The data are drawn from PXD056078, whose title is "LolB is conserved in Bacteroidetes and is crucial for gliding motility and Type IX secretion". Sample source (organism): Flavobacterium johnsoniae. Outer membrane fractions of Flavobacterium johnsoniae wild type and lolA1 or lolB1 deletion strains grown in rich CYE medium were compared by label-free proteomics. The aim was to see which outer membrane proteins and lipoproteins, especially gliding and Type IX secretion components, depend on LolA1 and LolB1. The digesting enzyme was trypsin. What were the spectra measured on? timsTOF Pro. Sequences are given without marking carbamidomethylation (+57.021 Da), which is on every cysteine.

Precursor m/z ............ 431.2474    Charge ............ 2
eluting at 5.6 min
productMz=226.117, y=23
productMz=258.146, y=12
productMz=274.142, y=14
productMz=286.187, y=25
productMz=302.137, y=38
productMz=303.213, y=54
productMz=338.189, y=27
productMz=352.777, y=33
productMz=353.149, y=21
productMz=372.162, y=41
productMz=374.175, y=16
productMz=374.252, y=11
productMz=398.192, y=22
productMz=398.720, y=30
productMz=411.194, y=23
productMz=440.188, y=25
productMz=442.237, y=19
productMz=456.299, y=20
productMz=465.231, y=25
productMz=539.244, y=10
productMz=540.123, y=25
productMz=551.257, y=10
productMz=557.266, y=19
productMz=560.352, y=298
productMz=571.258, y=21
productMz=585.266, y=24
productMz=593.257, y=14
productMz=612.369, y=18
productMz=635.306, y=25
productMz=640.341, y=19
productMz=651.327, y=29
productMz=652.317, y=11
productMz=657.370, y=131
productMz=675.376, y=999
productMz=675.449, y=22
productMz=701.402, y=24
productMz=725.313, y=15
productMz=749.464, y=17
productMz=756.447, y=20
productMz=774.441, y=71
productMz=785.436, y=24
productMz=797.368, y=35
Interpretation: SVN(+0.98)SVAKR, probable, 95%
Modifications: deamidation on N3
Formula: C35H64N12O13
Theoretical neutral mass: 860.4716 Da
Precursor mass error: +10.0 ppm
Share of listed intensity explained: 73%
Backbone bonds with an ion: 5 of 7
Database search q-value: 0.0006
Organism: Flavobacterium johnsoniae
Neutral mass: 860.480 Da
Fragment matches:
258.146 → SVA internal
274.142 → a3
286.187 → y2-NH3
302.137 → b3
303.213 → y2
338.189 → y6^2+
374.252 → y3
456.299 → y4-NH3
560.352 → y5
657.370 → y6-H2O
675.376 → y6
756.447 → y7-H2O
774.441 → y7